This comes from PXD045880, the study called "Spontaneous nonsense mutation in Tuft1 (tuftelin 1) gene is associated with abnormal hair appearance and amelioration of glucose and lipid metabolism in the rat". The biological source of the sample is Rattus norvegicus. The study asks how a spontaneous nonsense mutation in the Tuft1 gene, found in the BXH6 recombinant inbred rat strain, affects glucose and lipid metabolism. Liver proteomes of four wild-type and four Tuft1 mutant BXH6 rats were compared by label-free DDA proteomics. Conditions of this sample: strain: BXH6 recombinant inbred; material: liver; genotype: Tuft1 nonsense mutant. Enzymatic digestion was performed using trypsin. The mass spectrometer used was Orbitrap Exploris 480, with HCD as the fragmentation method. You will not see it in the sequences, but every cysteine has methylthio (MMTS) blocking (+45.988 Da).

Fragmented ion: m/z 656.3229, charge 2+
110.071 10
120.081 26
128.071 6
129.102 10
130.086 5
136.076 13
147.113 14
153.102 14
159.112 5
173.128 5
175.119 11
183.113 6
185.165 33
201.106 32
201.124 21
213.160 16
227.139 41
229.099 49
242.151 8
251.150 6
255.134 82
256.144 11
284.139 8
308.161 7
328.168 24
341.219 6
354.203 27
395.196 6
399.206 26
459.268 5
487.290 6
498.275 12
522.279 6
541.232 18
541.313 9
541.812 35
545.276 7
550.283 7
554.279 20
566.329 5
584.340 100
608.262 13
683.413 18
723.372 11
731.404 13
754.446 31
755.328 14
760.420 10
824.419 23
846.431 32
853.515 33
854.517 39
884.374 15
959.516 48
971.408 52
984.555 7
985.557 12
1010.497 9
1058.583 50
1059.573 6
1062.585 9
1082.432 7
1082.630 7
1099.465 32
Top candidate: VLQSEFCNAVR 90%
PTMs: only the fixed ones | Mass error: +15.3 ppm | Matched intensity: 20% | Cleavages seen: 7 of 10 | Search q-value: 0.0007
Marked peaks:
175.12 → y1
459.27 → y4
608.26 → y5
755.33 → y6
884.37 → y7
971.41 → y8
1099.47 → y9
213.16 → b2
341.22 → b3
1082.43 → y9-17
541.23 → y9-18^2+
185.17 → a2
120.08 → immonium F